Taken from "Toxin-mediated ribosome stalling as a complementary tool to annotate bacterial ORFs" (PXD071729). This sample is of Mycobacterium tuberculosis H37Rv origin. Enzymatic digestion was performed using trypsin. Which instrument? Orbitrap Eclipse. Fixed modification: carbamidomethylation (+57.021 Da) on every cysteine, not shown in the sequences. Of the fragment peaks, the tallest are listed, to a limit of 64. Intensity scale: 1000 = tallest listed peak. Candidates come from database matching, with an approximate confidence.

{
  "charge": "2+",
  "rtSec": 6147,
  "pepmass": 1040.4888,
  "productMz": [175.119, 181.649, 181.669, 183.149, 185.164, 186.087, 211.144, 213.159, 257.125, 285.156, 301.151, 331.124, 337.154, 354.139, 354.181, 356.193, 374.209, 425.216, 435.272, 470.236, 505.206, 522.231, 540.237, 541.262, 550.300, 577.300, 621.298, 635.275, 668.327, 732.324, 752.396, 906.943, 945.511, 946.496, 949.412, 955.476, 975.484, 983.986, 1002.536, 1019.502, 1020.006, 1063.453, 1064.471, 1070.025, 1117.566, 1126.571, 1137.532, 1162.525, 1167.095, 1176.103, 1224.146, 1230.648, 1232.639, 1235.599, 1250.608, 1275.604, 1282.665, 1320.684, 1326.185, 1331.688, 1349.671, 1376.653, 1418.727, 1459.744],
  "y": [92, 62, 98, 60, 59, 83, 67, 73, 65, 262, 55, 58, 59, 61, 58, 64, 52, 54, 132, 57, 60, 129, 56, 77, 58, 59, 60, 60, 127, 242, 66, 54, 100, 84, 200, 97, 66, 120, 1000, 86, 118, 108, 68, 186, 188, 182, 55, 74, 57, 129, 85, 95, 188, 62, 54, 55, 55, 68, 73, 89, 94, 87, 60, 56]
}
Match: ASGDPLYTLVNPCDDALMK
Chance of being right: 90%
Modifications: only the fixed ones; Elemental formula: C89H142N22O31S2; Mass error: -1.1 ppm; Matched intensity: 12%; Backbone bonds with an ion: 8 of 18; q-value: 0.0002; From protein: Glutamate--tRNA ligase (gltX, P9WFV9); Location: 190-208
Ion assignments: b4+ at 331.124, y3-NH3+ at 374.209, b6+ at 541.262, y5+ at 577.300, y8+ at 949.412, y9+ at 1063.453, y10+ at 1162.525, y11+ at 1275.604, y12+ at 1376.653
Likely co-fragmented peptide: VGQANSVLVITAGPHTDQTLDGPGLQDFIR [z=3] - y1+ at 175.119, b3+ at 285.156, b4+ at 356.193, y3+ at 435.272, b5+ at 470.236, y4+ at 550.300, y8+ at 945.511, y9+ at 1002.536, y10+ at 1117.566, y11+ at 1230.648, y12+ at 1331.688, y13+ at 1459.744